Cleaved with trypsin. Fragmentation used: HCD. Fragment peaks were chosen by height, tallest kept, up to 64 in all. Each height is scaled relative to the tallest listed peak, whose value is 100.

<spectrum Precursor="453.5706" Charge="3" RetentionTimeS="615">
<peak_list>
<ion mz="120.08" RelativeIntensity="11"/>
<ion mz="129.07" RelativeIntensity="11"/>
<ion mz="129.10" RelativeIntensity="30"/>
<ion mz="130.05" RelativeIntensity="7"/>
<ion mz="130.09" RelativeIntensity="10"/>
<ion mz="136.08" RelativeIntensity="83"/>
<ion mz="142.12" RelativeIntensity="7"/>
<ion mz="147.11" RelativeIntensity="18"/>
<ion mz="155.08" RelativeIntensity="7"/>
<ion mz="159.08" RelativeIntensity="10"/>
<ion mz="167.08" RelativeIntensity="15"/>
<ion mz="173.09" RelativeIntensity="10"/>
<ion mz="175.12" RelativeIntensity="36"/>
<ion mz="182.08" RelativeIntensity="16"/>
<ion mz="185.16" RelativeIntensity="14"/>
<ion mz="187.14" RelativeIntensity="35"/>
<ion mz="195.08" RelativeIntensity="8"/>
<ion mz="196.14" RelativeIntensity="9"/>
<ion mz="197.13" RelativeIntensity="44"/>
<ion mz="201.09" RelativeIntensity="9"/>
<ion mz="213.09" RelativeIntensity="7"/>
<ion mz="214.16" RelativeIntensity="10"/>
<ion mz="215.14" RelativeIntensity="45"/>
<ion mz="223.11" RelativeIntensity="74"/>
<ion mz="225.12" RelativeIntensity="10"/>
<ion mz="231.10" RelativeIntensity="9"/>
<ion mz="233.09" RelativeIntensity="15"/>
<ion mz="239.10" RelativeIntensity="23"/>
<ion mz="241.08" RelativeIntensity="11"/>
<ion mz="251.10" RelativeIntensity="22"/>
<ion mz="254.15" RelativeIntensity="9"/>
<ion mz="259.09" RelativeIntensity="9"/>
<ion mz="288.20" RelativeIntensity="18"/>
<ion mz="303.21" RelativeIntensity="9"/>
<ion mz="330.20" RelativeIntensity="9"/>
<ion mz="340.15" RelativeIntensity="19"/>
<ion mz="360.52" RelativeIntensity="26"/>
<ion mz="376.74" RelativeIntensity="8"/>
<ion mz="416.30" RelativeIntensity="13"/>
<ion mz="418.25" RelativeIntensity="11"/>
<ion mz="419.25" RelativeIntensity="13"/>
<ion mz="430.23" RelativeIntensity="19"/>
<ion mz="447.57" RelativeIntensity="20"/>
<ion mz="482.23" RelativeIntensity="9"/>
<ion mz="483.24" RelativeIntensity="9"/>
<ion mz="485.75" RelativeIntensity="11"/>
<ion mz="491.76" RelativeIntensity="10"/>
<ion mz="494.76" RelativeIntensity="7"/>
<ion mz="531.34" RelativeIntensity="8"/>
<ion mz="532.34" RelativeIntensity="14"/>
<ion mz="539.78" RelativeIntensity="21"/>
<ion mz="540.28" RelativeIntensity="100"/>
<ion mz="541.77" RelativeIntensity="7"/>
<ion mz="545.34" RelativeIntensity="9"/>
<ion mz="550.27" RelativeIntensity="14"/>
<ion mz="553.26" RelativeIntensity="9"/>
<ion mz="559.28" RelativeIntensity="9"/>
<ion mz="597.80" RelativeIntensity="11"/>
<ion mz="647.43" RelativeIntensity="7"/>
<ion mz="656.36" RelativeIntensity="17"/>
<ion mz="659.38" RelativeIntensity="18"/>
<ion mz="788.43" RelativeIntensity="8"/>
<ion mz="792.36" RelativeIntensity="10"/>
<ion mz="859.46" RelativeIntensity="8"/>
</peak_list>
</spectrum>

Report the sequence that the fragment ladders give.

Precursor: m/z 453.5706; charge: 3+; neutral mass: 1357.690 Da.

From the C-terminus, the y series, with water plus one proton (19.018) as its origin:
y1 175.12: +156.10 = R
y2 303.21: +128.09 = K
y3 416.30: +113.09 = L/I
y4 545.34: +129.04 = E
y5 659.38: +114.04 = N
y6 788.43: +129.05 = E
y7 859.46: +71.03 = A
Subtracting the last y ion from MH+: 499.24 = a stretch that the mass alone does not identify

These singly charged ions give only part of the sequence: [499.24 Da]AENELKR. Any L could be I.

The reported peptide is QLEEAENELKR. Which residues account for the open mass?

499.24: QLEE, 499.228 by calculation
The whole peptide comes to 1357.684 Da, against 1357.690 measured.

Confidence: confident
Assignments:
175.12  y1
214.16  a2
225.12  b2-NH3
303.21  y2
330.20  y5++
416.30  y3
430.23  y7++
447.57  precursor-H2O+++
482.23  b4-H2O
485.75  y8-H2O++
494.76  y8++
545.34  y4
550.27  y9-H2O++
553.26  b5-H2O
559.28  y9++
659.38  y5
788.43  y6
859.46  y7